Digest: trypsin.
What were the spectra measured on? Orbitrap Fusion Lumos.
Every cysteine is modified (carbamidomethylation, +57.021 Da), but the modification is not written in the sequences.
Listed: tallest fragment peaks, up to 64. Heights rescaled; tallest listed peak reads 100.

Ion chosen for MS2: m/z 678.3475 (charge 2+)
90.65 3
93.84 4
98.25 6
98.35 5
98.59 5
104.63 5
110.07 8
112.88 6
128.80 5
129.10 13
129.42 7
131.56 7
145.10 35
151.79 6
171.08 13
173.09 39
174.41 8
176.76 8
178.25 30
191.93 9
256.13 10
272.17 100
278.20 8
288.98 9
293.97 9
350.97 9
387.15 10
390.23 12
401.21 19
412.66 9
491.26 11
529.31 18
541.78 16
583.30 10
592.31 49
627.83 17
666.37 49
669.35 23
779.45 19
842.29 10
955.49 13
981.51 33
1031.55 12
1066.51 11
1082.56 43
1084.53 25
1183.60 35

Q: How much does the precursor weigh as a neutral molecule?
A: A neutral mass of 1354.680 Da follows from (m/z − 1.00728) × 2.

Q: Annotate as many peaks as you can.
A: 272.17 y2, 401.21 y3, 529.31 y4, 666.37 y5, 779.45 y6, 390.23 y6^2+, 981.51 y8, 491.26 y8^2+, 1082.56 y9, 541.78 y9^2+, 1183.60 y10, 592.31 y10^2+, 627.83 y11^2+, 173.09 b2, 955.49 b9, 1084.53 b10, 583.30 y10-H2O^2+, 256.13 b3-H2O, 1066.51 b10-H2O, 145.10 a2, 669.35 precursor-H2O^2+, 110.07 immonium H

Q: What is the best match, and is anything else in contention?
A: TATTSDLHKEPR (99%)

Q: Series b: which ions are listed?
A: b2, b9 and b10.

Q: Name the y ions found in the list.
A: y2, y3, y4, y5, y6, y8, y9, y10 and y11.